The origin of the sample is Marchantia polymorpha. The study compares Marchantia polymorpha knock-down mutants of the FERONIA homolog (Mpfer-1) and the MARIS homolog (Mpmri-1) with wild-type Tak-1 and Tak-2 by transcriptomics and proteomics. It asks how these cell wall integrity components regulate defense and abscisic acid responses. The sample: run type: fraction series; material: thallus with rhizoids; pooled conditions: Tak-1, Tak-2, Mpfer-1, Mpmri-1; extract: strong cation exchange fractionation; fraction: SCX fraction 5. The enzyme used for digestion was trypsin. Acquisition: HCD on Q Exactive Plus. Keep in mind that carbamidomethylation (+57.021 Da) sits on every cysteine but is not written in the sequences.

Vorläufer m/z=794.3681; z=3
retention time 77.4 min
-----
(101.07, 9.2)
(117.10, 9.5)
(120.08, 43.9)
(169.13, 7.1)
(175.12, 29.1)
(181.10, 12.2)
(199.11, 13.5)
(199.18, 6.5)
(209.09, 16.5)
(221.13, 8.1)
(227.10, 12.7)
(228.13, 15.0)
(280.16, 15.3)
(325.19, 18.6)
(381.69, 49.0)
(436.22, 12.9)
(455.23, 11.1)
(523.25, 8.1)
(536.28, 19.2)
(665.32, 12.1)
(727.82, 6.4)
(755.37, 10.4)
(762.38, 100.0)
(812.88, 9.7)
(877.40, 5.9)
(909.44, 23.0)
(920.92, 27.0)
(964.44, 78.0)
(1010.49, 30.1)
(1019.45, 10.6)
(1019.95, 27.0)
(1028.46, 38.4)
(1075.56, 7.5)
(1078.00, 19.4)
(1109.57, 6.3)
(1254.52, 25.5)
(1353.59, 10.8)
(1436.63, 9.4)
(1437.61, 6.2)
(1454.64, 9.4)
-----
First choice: EPVQSSEDRDEVTFPEFVDR
Assignment confidence: very high, 99%
PTMs: none | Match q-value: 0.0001 | Organism: Marchantia polymorpha | Precursor neutral mass: 2380.082 Da
Ions assigned:
101.07,immonium Q
120.08,immonium F
175.12,y1
199.11,a2
209.09,b2-18
227.10,b2
228.13,int VQ
325.19,int PVQ
381.69,y6^2+
436.22,b4-18
455.23,y7^2+
523.25,b5-18
536.28,y4
665.32,y5
727.82,b13-18^2+
755.37,y12^2+
762.38,y6
812.88,y13^2+
877.40,y14^2+
909.44,y7
920.92,y15^2+
964.44,y16^2+
1010.49,y8
1019.45,y17-18^2+
1019.95,y17-17^2+
1028.46,b9
1078.00,y18^2+
1254.52,b11-18
1353.59,b12-18
1454.64,b13-18